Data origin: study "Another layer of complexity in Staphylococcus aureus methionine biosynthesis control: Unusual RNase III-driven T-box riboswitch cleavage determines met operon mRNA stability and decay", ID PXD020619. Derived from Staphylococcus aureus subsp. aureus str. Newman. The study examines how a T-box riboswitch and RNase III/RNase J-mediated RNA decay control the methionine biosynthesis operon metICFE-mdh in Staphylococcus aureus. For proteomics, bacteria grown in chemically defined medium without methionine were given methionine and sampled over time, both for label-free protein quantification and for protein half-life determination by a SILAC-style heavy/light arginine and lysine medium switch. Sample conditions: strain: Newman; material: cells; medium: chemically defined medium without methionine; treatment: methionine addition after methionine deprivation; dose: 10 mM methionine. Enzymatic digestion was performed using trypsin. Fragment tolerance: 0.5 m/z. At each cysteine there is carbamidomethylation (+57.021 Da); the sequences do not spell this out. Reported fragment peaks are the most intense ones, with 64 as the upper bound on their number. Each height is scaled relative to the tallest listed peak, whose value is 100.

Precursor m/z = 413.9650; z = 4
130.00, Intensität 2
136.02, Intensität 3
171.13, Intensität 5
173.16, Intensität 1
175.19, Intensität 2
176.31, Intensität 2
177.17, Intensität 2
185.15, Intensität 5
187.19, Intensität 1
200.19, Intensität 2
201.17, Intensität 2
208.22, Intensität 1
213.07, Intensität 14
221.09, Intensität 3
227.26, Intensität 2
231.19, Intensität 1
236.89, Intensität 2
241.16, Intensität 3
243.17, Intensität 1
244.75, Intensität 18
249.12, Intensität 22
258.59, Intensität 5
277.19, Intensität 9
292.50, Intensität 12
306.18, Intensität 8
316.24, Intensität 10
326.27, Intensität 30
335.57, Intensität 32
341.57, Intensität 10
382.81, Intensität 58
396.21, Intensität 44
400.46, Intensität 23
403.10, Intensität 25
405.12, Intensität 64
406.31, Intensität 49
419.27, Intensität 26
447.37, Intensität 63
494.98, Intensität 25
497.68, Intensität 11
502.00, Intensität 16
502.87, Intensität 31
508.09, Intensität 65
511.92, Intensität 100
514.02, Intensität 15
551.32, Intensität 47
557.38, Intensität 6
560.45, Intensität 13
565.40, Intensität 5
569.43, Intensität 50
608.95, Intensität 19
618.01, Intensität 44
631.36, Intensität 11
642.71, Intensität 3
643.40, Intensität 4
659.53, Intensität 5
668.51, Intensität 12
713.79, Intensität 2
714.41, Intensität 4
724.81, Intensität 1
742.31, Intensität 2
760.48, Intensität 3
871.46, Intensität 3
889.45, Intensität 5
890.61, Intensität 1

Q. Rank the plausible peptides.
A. IGFTPDEEIGRGPHK - almost certain, 99%

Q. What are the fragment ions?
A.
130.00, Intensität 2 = unassigned
136.02, Intensität 3 = unassigned
171.13, Intensität 5 = b2
173.16, Intensität 1 = unassigned
175.19, Intensität 2 = unassigned
176.31, Intensität 2 = unassigned
177.17, Intensität 2 = unassigned
185.15, Intensität 5 = unassigned
187.19, Intensität 1 = unassigned
200.19, Intensität 2 = unassigned
201.17, Intensität 2 = unassigned
208.22, Intensität 1 = unassigned
213.07, Intensität 14 = unassigned
221.09, Intensität 3 = unassigned
227.26, Intensität 2 = unassigned
231.19, Intensität 1 = unassigned
236.89, Intensität 2 = unassigned
241.16, Intensität 3 = unassigned
243.17, Intensität 1 = unassigned
244.75, Intensität 18 = unassigned
249.12, Intensität 22 = unassigned
258.59, Intensität 5 = unassigned
277.19, Intensität 9 = unassigned
292.50, Intensität 12 = unassigned
306.18, Intensität 8 = unassigned
316.24, Intensität 10 = b6++
326.27, Intensität 30 = y6++
335.57, Intensität 32 = unassigned
341.57, Intensität 10 = y9+++
382.81, Intensität 58 = y7++
396.21, Intensität 44 = unassigned
400.46, Intensität 23 = unassigned
403.10, Intensität 25 = unassigned
405.12, Intensität 64 = unassigned
406.31, Intensität 49 = unassigned
419.27, Intensität 26 = b4
447.37, Intensität 63 = y8++
494.98, Intensität 25 = y13+++
497.68, Intensität 11 = unassigned
502.00, Intensität 16 = b9++
502.87, Intensität 31 = b14+++ or y9-H2O++
508.09, Intensität 65 = unassigned
511.92, Intensität 100 = y9++
514.02, Intensität 15 = y14+++
551.32, Intensität 47 = unassigned
557.38, Intensität 6 = unassigned
560.45, Intensität 13 = y10-H2O++
565.40, Intensität 5 = unassigned
569.43, Intensität 50 = y10++
608.95, Intensität 19 = unassigned
618.01, Intensität 44 = y11++
631.36, Intensität 11 = b6
642.71, Intensität 3 = unassigned
643.40, Intensität 4 = unassigned
659.53, Intensität 5 = unassigned
668.51, Intensität 12 = y12++
713.79, Intensität 2 = unassigned
714.41, Intensität 4 = unassigned
724.81, Intensität 1 = unassigned
742.31, Intensität 2 = unassigned
760.48, Intensität 3 = b7
871.46, Intensität 3 = b8-H2O
889.45, Intensität 5 = b8
890.61, Intensität 1 = b8 iso1